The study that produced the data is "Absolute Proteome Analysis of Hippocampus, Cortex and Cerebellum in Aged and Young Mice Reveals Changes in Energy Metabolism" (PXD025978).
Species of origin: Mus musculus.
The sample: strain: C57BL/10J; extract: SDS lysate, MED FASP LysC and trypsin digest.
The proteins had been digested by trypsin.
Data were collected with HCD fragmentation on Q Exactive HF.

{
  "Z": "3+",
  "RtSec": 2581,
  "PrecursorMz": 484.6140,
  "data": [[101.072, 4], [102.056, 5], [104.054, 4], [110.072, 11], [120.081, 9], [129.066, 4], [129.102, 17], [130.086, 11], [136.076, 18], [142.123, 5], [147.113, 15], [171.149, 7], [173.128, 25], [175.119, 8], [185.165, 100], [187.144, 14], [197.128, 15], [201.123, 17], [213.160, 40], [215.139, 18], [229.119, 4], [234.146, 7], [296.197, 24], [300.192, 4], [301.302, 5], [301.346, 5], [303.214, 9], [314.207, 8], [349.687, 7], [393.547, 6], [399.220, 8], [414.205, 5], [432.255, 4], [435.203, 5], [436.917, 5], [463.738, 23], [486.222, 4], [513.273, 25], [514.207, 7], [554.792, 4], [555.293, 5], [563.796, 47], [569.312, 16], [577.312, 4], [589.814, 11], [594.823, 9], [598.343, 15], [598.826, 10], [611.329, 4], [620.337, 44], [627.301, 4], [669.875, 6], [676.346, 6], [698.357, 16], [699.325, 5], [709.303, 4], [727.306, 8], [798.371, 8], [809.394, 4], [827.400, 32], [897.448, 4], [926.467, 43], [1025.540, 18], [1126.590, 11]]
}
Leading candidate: IVITVVEEHERK
Estimated confidence: high
Mods: none | Formula: C64H110N18O20 | Explained intensity: 77% | Bond coverage: 11 of 11 | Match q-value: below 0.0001 | Precursor neutral mass: 1450.820 Da
Identified fragments:
147.11 → y_1
303.21 → y_2
432.26 → y_3
569.31 → y_4
698.36 → y_5
349.69 → y_5++
827.40 → y_6
414.21 → y_6++
926.47 → y_7
463.74 → y_7++
1025.54 → y_8
513.27 → y_8++
1126.59 → y_9
563.80 → y_9++
620.34 → y_10++
669.88 → y_11++
213.16 → b_2
129.10 → y_1-H2O
130.09 → y_1-NH3
809.39 → y_6-H2O
554.79 → y_9-H2O++
611.33 → y_10-H2O++
185.17 → a_2
173.13 → internal TV-CO
187.14 → internal IT-CO
197.13 → internal IT-H2O
201.12 → internal TV
215.14 → internal IT
229.12 → internal VE
296.20 → internal VIT-H2O
300.19 → internal TVV
314.21 → internal VIT
102.06 → E immonium
110.07 → H immonium
555.29 → y_9-H2O++ 13C